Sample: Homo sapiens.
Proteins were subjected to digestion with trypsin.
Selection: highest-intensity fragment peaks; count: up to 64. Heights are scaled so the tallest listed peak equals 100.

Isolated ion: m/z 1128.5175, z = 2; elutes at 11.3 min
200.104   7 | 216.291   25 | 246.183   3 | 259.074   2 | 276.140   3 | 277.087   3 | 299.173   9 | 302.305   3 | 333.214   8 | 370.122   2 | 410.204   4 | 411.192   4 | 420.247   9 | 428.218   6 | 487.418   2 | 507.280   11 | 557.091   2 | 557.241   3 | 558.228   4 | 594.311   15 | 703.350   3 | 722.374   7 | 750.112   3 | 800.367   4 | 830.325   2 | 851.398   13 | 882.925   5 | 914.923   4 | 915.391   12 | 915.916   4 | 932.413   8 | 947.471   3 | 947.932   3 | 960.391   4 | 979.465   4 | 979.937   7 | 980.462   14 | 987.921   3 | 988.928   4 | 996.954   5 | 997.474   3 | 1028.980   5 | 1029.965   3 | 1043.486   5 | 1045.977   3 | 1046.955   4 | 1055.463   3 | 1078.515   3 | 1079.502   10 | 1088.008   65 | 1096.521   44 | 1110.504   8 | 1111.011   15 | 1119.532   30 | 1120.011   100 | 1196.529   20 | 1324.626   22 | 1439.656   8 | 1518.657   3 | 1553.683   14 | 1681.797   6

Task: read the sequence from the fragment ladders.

The precursor m/z of 1128.5175 at charge 2+ translates to a neutral mass of 2255.020 Da.

y-ion ladder, read starting at the C-terminus, from H2O plus a proton (19.018):
y2 246.183: +227.165 = maybe K + V; order not shown
y3 333.214: +87.031 = S
y4 420.247: +87.033 = S
y5 507.280: +87.033 = S
y6 594.311: +87.031 = S
y7 722.374: +128.063 = Q
y8 851.398: +129.024 = E
y(n) 1196.529: +345.131 = a gap, not read here
y(n) 1324.626: +128.097 = K
y(n) 1439.656: +115.030 = D
y(n) 1553.683: +114.027 = N
y(n) 1681.797: +128.114 = K
Last y ion to MH+: 574.23 = a gap, not read here

b ladder, starting at 1.007 for a proton, read from the N-terminus:
b2 200.104: +199.097 = maybe A + Q; order not shown
b3 299.173: +99.069 = V
b4 428.218: +129.045 = E
b6 703.350: +275.132 = maybe F + Q, or K + M(+15.99); order not shown
b8 932.413: +229.063 = maybe D + N; order not shown

Given the precursor mass, the b ion at 428.218 and the y ion at 1681.797 break bonds that are 147.02 apart: M(+15.99)

So far the sequence reads (199.097 Da)VEM(+15.99)KNDK(345.131 Da)EQSSSS(227.165 Da), with masses in place of the unread parts.

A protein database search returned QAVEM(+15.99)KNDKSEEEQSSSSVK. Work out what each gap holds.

199.097 Da is QA, whose residues add up to 199.096.
345.131 Da is SEE, whose residues add up to 345.117.
227.165 Da is VK, whose residues add up to 227.163.
Calculated mass 2255.022 Da; observed 2255.020 Da.

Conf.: 99%
Ions assigned: 200.104 -> b2, 246.183 -> y2, 259.074 -> int(EM(+15.99)-H2O), 276.140 -> int(M(+15.99)K), 277.087 -> int(EM(+15.99)), 299.173 -> b3, 333.214 -> y3, 410.204 -> b4-H2O, 411.192 -> b4-NH3, 420.247 -> y4, 428.218 -> b4, 507.280 -> y5, 557.241 -> b5-H2O, 558.228 -> b5-NH3, 594.311 -> y6, 703.350 -> b6, 722.374 -> y7, 800.367 -> b7-NH3, 851.398 -> y8, 882.925 -> y16-CH4SO++, 914.923 -> y16++, 915.391 -> b8-NH3, 932.413 -> b8, 980.462 -> y9, 1028.980 -> y18++, 1043.486 -> b9-NH3, 1046.955 -> b19-NH3++, 1055.463 -> b19++, 1096.521 -> precursor-CH4SO++, 1119.532 -> precursor-H2O++, 1120.011 -> precursor-NH3++, 1196.529 -> y11, 1324.626 -> y12, 1439.656 -> y13, 1553.683 -> y14, 1681.797 -> y15